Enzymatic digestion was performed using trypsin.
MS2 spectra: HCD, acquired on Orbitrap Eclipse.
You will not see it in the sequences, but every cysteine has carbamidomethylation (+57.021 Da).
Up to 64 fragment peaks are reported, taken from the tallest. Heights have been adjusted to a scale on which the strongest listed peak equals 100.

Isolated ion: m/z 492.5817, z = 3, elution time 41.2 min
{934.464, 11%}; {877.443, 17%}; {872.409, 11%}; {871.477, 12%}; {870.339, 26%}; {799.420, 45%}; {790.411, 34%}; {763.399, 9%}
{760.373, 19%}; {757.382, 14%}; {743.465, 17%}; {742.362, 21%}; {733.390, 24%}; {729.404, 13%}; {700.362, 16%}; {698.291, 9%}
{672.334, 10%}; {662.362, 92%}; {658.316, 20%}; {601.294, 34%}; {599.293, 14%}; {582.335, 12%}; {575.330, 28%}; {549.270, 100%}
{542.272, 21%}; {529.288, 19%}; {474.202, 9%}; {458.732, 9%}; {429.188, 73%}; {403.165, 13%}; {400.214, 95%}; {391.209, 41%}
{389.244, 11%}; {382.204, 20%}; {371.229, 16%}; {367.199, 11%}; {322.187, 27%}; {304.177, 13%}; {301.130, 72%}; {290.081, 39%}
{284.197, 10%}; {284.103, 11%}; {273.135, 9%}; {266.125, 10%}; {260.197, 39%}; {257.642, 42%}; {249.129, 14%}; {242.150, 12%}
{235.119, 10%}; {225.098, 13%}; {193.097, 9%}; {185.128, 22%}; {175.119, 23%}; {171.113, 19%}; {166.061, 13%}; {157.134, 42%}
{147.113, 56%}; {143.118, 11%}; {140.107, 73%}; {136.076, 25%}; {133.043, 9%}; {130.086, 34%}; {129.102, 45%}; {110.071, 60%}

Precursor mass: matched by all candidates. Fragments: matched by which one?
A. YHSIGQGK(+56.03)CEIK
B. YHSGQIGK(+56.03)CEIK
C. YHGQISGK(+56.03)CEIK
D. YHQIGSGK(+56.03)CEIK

Best fit: D

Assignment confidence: 90%
Assigned peaks: 110.071 immonium H; 129.102 y1-H2O; 130.086 y1-NH3; 133.043 immonium C(cam); 136.076 immonium Y; 147.113 y1; 260.197 y2; 273.135 a2; 301.130 b2; 367.199 y5 2+; 371.229 y3-H2O; 389.244 y3; 403.165 int CEI; 429.188 b3; 458.732 y8-H2O 2+; 474.202 int K(+56.03)CE; 542.272 b4; 549.270 y4; 599.293 b5; 733.390 y5; 790.411 y6; 877.443 y7; 934.464 y8